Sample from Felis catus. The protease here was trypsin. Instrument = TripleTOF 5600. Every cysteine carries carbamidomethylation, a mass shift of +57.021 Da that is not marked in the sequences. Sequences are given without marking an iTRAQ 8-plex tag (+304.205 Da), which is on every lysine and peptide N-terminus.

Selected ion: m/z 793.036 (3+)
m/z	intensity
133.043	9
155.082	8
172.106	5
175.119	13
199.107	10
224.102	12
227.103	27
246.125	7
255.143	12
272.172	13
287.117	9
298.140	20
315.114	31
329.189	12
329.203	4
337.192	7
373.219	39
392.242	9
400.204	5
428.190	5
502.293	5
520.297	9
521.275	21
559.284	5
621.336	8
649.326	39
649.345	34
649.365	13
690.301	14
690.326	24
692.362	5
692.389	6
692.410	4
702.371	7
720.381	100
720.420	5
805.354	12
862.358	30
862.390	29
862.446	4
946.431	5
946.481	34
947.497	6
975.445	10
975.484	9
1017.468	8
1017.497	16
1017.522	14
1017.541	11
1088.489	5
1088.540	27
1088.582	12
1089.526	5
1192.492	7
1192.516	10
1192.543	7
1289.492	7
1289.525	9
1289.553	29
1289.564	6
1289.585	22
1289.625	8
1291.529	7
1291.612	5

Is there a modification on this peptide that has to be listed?
No, none.

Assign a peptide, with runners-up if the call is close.
SQEAPEAAPGCIGDMADTPR
Confidence in the match: 99%

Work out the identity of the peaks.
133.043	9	immonium C(cam)
155.082	8	internal-PG
172.106	5	unknown
175.119	13	y1
199.107	10	internal-TP
224.102	12	unknown
227.103	27	internal-PE
246.125	7	unknown
255.143	12	y2-17
272.172	13	y2
287.117	9	unknown
298.140	20	internal-EAP
315.114	31	internal-PGC
329.189	12	unknown
329.203	4	unknown
337.192	7	unknown
373.219	39	y3
392.242	9	b1
400.204	5	unknown
428.190	5	unknown
502.293	5	b2-18
520.297	9	b2
521.275	21	unknown
559.284	5	y5
621.336	8	unknown
649.326	39	unknown
649.345	34	b3
649.365	13	unknown
690.301	14	unknown
690.326	24	y6
692.362	5	unknown
692.389	6	a4
692.410	4	unknown
702.371	7	b4-18
720.381	100	b4
720.420	5	unknown
805.354	12	y7
862.358	30	y8
862.390	29	unknown
862.446	4	unknown
946.431	5	unknown
946.481	34	b6
947.497	6	unknown
975.445	10	y9
975.484	9	unknown
1017.468	8	unknown
1017.497	16	unknown
1017.522	14	b7
1017.541	11	unknown
1088.489	5	unknown
1088.540	27	b8
1088.582	12	unknown
1089.526	5	unknown
1192.492	7	unknown
1192.516	10	y11
1192.543	7	unknown
1289.492	7	unknown
1289.525	9	unknown
1289.553	29	unknown
1289.564	6	y12
1289.585	22	unknown
1289.625	8	unknown
1291.529	7	unknown
1291.612	5	unknown

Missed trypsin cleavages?
No site was missed.

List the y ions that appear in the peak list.
y1, y2, y3, y5, y6, y7, y8, y9, y11 and y12.

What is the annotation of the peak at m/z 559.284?
At m/z 559.284: y5, corresponding to the last 5 residues (ADTPR), charge 1+.